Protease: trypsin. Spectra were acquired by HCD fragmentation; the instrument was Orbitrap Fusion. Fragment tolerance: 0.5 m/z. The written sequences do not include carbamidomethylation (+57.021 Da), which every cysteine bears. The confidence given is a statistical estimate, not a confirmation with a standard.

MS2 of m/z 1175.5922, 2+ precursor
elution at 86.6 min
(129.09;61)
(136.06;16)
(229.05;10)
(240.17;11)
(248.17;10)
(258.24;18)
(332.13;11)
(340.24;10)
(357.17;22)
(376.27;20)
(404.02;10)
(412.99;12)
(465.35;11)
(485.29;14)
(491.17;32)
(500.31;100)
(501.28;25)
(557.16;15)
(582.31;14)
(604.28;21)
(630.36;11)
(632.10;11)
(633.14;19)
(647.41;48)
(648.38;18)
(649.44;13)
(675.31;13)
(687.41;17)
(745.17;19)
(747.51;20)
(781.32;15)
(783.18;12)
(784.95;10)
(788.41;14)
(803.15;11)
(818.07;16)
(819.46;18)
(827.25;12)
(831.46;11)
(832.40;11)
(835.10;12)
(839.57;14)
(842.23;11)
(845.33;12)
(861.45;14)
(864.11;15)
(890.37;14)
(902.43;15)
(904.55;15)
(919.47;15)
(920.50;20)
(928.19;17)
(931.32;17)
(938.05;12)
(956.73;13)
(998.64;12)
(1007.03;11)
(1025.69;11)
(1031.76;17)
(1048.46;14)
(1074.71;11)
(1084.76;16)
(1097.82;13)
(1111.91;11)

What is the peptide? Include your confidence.
GAKPMFDIVDASSGEVVFPAGQK
Estimated confidence: 0.99

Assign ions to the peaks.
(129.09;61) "b2"
(136.06;16) "?"
(229.05;10) "?"
(240.17;11) "b3-NH3"
(248.17;10) "?"
(258.24;18) "y2-NH3"
(332.13;11) "y3"
(340.24;10) "?"
(357.17;22) "?"
(376.27;20) "?"
(404.02;10) "?"
(412.99;12) "?"
(465.35;11) "?"
(485.29;14) "b5"
(491.17;32) "?"
(500.31;100) "y5"
(501.28;25) "y5 isotope"
(557.16;15) "?"
(582.31;14) "?"
(604.28;21) "a6"
(630.36;11) "?"
(632.10;11) "?"
(633.14;19) "?"
(647.41;48) "y6"
(648.38;18) "y6 isotope"
(649.44;13) "?"
(675.31;13) "?"
(687.41;17) "?"
(745.17;19) "?"
(747.51;20) "b7"
(781.32;15) "?"
(783.18;12) "?"
(784.95;10) "?"
(788.41;14) "?"
(803.15;11) "?"
(818.07;16) "?"
(819.46;18) "?"
(827.25;12) "?"
(831.46;11) "?"
(832.40;11) "a8"
(835.10;12) "?"
(839.57;14) "?"
(842.23;11) "?"
(845.33;12) "?"
(861.45;14) "?"
(864.11;15) "?"
(890.37;14) "?"
(902.43;15) "?"
(904.55;15) "?"
(919.47;15) "?"
(920.50;20) "?"
(928.19;17) "?"
(931.32;17) "?"
(938.05;12) "?"
(956.73;13) "?"
(998.64;12) "?"
(1007.03;11) "?"
(1025.69;11) "?"
(1031.76;17) "?"
(1048.46;14) "?"
(1074.71;11) "b10"
(1084.76;16) "?"
(1097.82;13) "?"
(1111.91;11) "?"

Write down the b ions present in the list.
b2, b5, b7 and b10.

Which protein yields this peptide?
DNA-directed RNA polymerase subunit beta (rpoB, A0ABU5LLR7, Sphingomonas sanguinis), residues 265 to 287.

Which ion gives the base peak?
The peak at m/z 500.31 is the ion y5, which here means the last 5 residues (PAGQK), charge 1+.